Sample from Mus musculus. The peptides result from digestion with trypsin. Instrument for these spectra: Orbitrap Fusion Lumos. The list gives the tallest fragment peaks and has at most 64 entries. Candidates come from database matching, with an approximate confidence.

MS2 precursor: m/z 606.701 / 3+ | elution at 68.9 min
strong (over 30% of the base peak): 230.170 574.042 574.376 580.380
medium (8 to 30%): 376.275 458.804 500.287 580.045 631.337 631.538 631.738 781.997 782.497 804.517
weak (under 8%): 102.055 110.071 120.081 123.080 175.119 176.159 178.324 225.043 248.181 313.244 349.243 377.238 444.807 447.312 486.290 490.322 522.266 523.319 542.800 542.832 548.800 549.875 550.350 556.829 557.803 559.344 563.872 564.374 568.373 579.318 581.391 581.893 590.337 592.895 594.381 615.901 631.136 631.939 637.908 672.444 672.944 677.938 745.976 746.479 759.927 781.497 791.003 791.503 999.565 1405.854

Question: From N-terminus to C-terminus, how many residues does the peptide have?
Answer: 9 residues long.

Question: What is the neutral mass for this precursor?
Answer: 1817.081 Da. Working: subtract the proton mass 1.00728 from the m/z, then multiply by 3.

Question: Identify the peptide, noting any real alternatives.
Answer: (+229.16)-FLS(+79.97)K(+229.16)PIFAK(+229.16)
Match confidence: very high

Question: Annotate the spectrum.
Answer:
mz,ion
120.081,imm. F
230.170,cleaved tag
349.243,a1
376.275,y1
377.238,b1
447.312,y2
458.804,b4-H3PO4 2+
490.322,b2
559.344,b3-H3PO4
563.872,b6-H3PO4 2+
574.042,p-H3PO4 3+
581.391,y6 2+
594.381,y3
615.901,y7-H3PO4 2+
672.444,y8-H3PO4 2+
672.944,y8-H3PO4 2+ iso1
804.517,y5

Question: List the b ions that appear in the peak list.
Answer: b1 and b2.